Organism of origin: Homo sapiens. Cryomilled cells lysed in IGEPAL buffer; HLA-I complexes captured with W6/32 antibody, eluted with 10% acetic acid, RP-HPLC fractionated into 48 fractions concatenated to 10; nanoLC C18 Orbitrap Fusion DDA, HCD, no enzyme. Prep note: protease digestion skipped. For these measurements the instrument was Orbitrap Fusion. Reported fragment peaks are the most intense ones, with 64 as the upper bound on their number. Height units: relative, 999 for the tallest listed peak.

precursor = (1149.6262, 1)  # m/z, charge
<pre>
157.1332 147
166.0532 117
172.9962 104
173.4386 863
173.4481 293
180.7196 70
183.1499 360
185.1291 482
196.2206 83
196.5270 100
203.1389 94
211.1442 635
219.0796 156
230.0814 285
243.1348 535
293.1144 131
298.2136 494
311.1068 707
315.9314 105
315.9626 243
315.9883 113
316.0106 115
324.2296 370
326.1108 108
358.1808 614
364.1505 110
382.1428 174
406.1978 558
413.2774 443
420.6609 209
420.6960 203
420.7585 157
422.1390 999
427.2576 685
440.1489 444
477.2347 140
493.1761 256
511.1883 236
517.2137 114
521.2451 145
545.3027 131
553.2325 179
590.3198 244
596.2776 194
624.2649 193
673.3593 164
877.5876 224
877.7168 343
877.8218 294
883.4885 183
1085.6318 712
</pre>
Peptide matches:
#1 AIIEYM[Oxidation]PLLA (very high)
Modified residues: oxidation on M6; Chemical formula: C54H88N10O15S; Precursor error: +3.3 ppm; Explained intensity: 23%; Cleavages seen: 6 of 9; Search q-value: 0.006; Neutral mass: 1148.619 Da; Residues the ladder does not order: A1-I2, P7-L8, L9-A10
Fragment matches: {"a2": 157.1332, "b2": 185.1291, "y2": 203.1389, "b3": 298.2136, "y4": 413.2774, "b4": 427.2576, "b5": 590.3198, "b6-CH4SO": 673.3593, "precursor-CH4SO": 1085.6318}